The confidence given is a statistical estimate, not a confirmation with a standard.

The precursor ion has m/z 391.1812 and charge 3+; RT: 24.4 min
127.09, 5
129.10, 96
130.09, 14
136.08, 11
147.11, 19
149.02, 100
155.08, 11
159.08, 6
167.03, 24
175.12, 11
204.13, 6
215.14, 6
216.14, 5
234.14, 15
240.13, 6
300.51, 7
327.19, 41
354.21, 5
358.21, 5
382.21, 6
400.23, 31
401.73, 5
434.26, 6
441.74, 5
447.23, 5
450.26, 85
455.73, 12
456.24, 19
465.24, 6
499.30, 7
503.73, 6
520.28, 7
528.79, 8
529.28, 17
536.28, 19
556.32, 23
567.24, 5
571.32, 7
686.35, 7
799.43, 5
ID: FEKEAAEM[Dioxidation]GK
P(correct): 0.35
Runners-up: another sequence or form - 0.65
Peak identities: 147.11: y(1), 204.13: y(2), 567.24: y(5), 129.10: y(1)-H2O, 130.09: y(1)-NH3, 503.73: y(9)-H2O++

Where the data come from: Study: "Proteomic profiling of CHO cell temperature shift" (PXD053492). This one is from Cricetulus griseus. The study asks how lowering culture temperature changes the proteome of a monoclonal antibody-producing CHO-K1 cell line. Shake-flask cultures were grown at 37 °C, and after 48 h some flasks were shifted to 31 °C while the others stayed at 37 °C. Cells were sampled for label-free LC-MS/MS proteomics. Sample conditions: strain: CHO-K1 (monoclonal antibody producing); material: cells; medium: SFM-II; treatment: 37 °C (no shift). Digested with trypsin. MS/MS on Orbitrap Eclipse, fragmentation by HCD.